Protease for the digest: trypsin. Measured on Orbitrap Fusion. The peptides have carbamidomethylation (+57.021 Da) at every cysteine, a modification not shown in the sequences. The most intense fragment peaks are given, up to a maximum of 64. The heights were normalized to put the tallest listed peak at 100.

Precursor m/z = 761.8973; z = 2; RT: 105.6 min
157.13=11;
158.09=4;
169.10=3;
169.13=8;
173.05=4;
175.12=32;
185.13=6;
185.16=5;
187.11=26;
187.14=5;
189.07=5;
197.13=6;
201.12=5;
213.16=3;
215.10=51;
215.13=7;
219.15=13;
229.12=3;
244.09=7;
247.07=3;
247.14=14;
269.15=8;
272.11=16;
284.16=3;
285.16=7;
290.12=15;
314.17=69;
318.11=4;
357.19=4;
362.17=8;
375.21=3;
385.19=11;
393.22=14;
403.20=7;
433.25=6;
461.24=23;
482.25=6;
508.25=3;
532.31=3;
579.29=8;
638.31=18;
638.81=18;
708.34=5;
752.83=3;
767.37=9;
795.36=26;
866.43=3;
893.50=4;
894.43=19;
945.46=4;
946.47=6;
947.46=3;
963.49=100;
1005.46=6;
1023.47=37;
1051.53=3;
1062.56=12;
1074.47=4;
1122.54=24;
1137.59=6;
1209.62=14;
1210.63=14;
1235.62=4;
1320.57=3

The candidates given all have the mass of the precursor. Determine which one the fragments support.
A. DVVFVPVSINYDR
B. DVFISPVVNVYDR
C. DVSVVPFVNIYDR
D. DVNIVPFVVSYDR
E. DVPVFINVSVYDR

The peptide is DVVFVPVSINYDR (A).

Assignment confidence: 0.99
What each peak is: y(1)-17 at 158.09; internal VP-28 at 169.13; y(1) at 175.12; a(2) at 187.11; internal VP at 197.13; internal SI at 201.12; b(2) at 215.10; internal VF-28 at 219.15; internal VF at 247.14; internal PVS at 284.16; b(3) at 314.17; a(4) at 433.25; b(4) at 461.24; y(8)(2+) at 482.25; y(6) at 767.37; y(7) at 866.43; y(8) at 963.49; y(9) at 1062.56; y(10) at 1209.62; y(10)+i at 1210.63